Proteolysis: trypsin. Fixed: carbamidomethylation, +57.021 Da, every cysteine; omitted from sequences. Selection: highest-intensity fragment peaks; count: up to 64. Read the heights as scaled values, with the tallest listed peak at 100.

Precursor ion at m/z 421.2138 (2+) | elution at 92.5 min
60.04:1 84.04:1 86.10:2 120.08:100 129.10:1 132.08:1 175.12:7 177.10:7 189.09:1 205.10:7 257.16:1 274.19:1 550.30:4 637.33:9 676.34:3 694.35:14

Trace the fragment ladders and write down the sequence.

The neutral mass of the precursor (m/z 421.2138, 2+) is 840.413 Da.

y series (read from the C-terminus; start 19.018, water plus a proton):
y1 175.12: +156.10 = R
y2 274.19: +99.07 = V
y4 550.30: +276.11 = a gap that may be E + F (this step gives no order)
y5 637.33: +87.03 = S
y6 694.35: +57.02 = G
Last y ion to MH+: 147.07 = F

Combined: FGS[gap 276.11]VR. These steps give only the mass of each gap.

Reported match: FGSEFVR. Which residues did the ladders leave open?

The gap of 276.11 is EF, calculated 276.111.
Total: 840.413 Da calculated, 840.413 Da from the precursor.

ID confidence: 99%
Fragment annotation: [(120.08, "imm(F)"), (694.35, "y(6)"), (637.33, "y(5)"), (175.12, "y(1)"), (177.10, "a(2)"), (205.10, "b(2)"), (550.30, "y(4)"), (676.34, "y(6)-18"), (274.19, "y(2)"), (84.04, "imm(E-18)"), (257.16, "y(2)-17"), (60.04, "imm(S)")]